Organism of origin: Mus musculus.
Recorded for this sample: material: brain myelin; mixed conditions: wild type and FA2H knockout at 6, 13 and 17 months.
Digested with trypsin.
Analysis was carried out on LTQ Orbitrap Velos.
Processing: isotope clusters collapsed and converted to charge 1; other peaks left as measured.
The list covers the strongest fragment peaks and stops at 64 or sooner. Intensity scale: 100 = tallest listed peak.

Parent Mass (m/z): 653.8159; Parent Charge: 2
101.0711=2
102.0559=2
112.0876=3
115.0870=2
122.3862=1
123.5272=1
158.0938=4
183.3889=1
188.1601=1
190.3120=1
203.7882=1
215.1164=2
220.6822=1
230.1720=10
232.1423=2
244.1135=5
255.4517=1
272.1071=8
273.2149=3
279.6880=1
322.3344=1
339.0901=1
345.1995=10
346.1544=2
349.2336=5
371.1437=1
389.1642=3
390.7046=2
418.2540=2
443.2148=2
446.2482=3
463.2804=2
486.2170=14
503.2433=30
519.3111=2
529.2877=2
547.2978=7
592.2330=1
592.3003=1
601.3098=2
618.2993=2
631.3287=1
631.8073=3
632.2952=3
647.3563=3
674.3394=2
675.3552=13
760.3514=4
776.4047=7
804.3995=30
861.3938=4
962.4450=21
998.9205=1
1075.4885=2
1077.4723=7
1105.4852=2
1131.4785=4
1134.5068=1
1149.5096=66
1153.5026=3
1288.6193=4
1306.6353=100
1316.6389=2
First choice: [TMT6plex]-DTTQEPC[Propionamide]GR
Posterior probability: 0.99
Modified residues: a TMT 6/10/11-plex tag on the N-terminus and propionamide on C7
Error: -1.0 ppm
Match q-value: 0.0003
Marked peaks: y2 +GR (232.1423) | y4 +PC[Propionamide] (503.2433) | y6 +QE (760.3514) | y7 +T (861.3938) | y8 +T (962.4450) | b1 +[TMT6plex]-D (345.1995) | b2 +T (446.2482) | b3 +T (547.2978) | b4 +Q (675.3552) | b5 +E (804.3995) | y1-NH3 (158.0938) | y2-NH3 (215.1164) | y3-NH3 (389.1642) | y4-NH3 (486.2170) | b3-H2O (529.2877) | a2 (418.2540) | a4 (647.3563) | a5 (776.4047) | p (1306.6353) | imm Q (101.0711) | imm E (102.0559) | imm R-NH3 (112.0876) | intact tag (230.1720)